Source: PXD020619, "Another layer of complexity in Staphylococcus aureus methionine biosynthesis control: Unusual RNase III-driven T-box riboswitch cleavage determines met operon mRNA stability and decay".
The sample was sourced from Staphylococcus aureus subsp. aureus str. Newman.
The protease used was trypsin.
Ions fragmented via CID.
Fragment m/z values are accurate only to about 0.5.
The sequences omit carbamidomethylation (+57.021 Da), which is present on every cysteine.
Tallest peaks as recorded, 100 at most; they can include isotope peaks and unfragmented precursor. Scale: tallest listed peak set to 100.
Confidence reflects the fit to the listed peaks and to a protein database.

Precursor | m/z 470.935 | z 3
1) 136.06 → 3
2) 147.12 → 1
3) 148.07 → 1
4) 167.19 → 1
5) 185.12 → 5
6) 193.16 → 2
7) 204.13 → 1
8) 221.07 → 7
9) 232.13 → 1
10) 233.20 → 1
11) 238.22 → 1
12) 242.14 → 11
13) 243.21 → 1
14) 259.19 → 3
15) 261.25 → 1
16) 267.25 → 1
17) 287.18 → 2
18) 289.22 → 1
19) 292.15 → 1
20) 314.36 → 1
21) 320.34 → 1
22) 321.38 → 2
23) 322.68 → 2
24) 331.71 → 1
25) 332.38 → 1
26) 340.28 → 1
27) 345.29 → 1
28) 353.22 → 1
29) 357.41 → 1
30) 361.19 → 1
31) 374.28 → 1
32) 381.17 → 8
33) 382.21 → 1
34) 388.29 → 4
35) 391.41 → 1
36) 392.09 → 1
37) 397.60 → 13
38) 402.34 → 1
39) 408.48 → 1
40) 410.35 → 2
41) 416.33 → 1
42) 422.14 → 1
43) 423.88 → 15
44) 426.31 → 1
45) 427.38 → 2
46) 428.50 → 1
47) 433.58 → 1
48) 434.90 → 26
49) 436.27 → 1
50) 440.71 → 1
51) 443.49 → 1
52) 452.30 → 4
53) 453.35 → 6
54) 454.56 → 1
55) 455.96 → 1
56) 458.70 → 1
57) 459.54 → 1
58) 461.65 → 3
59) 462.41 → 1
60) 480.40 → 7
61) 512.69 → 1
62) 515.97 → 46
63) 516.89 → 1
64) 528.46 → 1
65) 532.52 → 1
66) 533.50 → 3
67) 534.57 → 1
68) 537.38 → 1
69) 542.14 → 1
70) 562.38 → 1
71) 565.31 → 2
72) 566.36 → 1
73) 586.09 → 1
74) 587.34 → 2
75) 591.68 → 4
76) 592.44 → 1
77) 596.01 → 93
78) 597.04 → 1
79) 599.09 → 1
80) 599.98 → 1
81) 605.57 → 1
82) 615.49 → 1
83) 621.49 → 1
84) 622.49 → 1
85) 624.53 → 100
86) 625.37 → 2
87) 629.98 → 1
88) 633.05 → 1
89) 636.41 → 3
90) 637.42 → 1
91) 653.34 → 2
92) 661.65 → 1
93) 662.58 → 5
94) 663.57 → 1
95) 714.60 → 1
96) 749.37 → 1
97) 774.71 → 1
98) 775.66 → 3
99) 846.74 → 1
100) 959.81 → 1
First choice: YGCALAIEVLK(+8)R(+10)
Assignment confidence: 0.99
Alternatives: none found
Elemental formula: C50[13C]12H105N11[15N]6O17S; Theoretical neutral mass: 1409.7820 Da; Share of listed intensity explained: 70%; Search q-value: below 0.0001; Protein: Glutamyl-aminopeptidase (NWMN_2354, A0A0H3KEZ7); Protein positions: 183-194; Species: Staphylococcus aureus; Precursor neutral mass: 1409.783 Da; Order not shown by the fragments: V9-K11
Marked peaks: 185.12 (y1) | 221.07 (b2) | 381.17 (b3) | 382.21 (b3 iso1) | 388.29 (y6++) | 397.60 (y10+++) | 423.88 (y7++) | 452.30 (b4) | 515.97 (y9++) | 533.50 (y4) | 534.57 (y4 iso1) | 596.01 (y10++) | 624.53 (y11++) | 636.41 (b6) | 637.42 (b6 iso1) | 662.58 (y5) | 663.57 (y5 iso1) | 775.66 (y6)